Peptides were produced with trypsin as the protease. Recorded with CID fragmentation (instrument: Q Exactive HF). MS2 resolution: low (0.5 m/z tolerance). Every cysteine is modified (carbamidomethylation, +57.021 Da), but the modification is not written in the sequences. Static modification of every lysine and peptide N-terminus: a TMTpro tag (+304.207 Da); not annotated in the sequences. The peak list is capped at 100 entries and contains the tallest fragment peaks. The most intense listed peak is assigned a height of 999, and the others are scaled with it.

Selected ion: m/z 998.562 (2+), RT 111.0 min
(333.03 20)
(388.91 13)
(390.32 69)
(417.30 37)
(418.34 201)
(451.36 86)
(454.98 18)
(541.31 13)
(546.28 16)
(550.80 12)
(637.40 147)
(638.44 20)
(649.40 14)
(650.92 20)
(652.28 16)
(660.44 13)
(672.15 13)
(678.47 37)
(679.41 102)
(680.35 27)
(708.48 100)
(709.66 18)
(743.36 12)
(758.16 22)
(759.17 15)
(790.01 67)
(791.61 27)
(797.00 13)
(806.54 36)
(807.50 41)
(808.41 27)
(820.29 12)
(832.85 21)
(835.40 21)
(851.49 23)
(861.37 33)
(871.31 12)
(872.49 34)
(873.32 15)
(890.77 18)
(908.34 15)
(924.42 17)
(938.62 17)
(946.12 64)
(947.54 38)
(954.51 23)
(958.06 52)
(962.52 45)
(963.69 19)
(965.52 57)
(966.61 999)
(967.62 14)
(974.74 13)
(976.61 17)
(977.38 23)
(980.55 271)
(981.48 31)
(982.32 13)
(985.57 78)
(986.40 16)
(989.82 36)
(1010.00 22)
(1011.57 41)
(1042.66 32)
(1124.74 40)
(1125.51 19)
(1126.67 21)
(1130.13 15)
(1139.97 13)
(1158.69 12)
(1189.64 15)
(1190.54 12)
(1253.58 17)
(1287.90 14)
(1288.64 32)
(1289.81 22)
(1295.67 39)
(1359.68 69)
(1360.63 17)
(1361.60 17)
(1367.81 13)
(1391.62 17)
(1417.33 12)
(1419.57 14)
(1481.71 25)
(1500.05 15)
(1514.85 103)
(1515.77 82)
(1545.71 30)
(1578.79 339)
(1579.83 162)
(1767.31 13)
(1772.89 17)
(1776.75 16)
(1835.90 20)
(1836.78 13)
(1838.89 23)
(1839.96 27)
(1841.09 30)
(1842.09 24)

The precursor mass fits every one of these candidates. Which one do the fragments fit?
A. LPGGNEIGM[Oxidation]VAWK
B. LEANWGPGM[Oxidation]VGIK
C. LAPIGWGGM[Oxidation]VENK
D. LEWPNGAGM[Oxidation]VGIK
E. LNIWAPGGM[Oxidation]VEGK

A
Matched fragment ions of the b and y series: 21 for A, 6 for B, 6 for C, 6 for D and 7 for E.

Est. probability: 0.99
Fragment assignments: 390.32 is a1, 418.34 is b1, 451.36 is y1, 637.40 is y2, 638.44 is y2 isotope, 708.48 is y3, 709.66 is y3 isotope, 790.01 is y12^2+, 807.50 is y4, 808.41 is y4 isotope, 872.49 is b6, 873.32 is b6 isotope, 954.51 is y5, 985.57 is b7, 986.40 is b7 isotope, 1011.57 is y6, 1042.66 is b8, 1124.74 is y7, 1189.64 is b9, 1190.54 is b9 isotope, 1288.64 is b10, 1289.81 is b10 isotope, 1359.68 is b11, 1360.63 is b11 isotope, 1481.71 is y11, 1545.71 is b12, 1578.79 is y12, 1579.83 is y12 isotope